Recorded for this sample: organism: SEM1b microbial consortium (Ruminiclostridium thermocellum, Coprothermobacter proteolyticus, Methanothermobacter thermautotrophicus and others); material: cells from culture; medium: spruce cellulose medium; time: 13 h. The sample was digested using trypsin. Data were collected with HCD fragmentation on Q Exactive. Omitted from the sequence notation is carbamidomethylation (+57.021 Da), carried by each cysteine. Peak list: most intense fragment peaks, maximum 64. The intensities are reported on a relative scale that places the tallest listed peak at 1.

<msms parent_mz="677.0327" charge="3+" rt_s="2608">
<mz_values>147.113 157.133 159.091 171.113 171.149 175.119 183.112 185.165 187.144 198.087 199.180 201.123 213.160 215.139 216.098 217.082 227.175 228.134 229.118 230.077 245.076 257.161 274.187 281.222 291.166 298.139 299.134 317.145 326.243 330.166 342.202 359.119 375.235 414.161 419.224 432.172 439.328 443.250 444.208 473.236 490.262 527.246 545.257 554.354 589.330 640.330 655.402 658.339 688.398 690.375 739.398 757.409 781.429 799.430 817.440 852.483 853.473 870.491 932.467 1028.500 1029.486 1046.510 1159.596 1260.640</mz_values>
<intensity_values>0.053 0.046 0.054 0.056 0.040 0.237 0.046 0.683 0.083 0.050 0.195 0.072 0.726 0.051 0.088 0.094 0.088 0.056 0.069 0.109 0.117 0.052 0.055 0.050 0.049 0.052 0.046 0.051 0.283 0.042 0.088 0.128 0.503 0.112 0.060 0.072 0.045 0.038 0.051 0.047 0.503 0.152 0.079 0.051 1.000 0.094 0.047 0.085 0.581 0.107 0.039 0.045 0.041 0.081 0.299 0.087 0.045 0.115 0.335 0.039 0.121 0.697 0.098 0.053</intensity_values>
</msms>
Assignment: LVIIDTNTLNDEVVDTVR [0.99]
Modified residues: none | Elemental formula: C87H149N23O32 | Monoisotopic mass: 2028.0739 Da | Precursor error: +1.2 ppm | Share of listed intensity explained: 87% | Cleavages seen: 16 of 17 | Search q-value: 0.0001
Marked peaks: y1 (175.119), int(TV-H2O) (183.112), a2 (185.165), int(TL-CO) (187.144), int(TN-H2O) (198.087), int(II-CO) (199.180), int(TV) (201.123), b2 (213.160), int(TL) (215.139), int(TN) (216.098), int(DT) (217.082), int(II) (227.175), int(LN) (228.134), int(ID) (229.118), int(ND) (230.077), int(DE) (245.076), y2-NH3 (257.161), y2 (274.187), int(TNT-H2O) (299.134), int(TNT) (317.145), b3 (326.243), int(IDT) (330.166), int(IID) (342.202), int(NDE) (359.119), y3 (375.235), int(DTNT) (432.172), b4 (439.328), int(IIDT) (443.250), int(IDTN) (444.208), y4-NH3 (473.236), y4 (490.262), b5 (554.354), y5 (589.330), b6 (655.402), y6 (688.398), y7-H2O (799.430), y7 (817.440), b8-H2O (852.483), b8-NH3 (853.473), b8 (870.491), y8 (932.467), y9-H2O (1028.500), y9-NH3 (1029.486), y9 (1046.510), y10 (1159.596), y11 (1260.640)